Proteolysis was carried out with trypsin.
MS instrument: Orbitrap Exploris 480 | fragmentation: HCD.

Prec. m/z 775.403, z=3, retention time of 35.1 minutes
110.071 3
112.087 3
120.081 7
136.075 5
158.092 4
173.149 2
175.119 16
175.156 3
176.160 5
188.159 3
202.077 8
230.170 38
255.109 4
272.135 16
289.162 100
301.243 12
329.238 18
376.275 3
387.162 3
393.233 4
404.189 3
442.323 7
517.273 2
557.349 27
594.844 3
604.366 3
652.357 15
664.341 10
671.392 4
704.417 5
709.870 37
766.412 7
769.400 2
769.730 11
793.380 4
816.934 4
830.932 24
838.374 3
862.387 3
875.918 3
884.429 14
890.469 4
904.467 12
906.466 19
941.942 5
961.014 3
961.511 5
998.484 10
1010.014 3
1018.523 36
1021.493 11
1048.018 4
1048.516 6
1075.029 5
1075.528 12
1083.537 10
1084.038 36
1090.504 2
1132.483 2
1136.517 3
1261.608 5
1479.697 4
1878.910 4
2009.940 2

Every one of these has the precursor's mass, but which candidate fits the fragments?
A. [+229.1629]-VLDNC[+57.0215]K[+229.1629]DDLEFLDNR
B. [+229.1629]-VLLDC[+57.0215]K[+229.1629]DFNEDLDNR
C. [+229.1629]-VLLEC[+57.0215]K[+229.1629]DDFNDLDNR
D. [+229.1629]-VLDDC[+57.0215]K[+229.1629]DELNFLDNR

Option A, [+229.1629]-VLDNC[+57.0215]K[+229.1629]DDLEFLDNR. b and y ions with a match: 24 for A, 12 for B, 12 for C and 16 for D.

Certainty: firm
Labelled peaks: imm. R-NH3 at 112.09, imm. F at 120.08, y1-NH3 at 158.09, y1 at 175.12, tag ion at 230.17, y2-NH3 at 272.14, y2 at 289.16, a1 at 301.24, b1 at 329.24, y3-NH3 at 387.16, y3 at 404.19, b2 at 442.32, y4 at 517.27, b3 at 557.35, b6 2+ at 594.84, b7 2+ at 652.36, y5 at 664.34, b4 at 671.39, b8 2+ at 709.87, b9 2+ at 766.41, precursor-H2O 3+ at 769.40, precursor-NH3 3+ at 769.73, y6 at 793.38, b10 2+ at 830.93, y12-NH3 2+ at 875.92, y12 2+ at 884.43, b11 2+ at 904.47, y7 at 906.47, y13 2+ at 941.94, b12 2+ at 961.01, b12 2+ M+1 at 961.51, y14 2+ at 998.48, b13-NH3 2+ at 1010.01, b13 2+ at 1018.52, y8 at 1021.49, y9 at 1136.52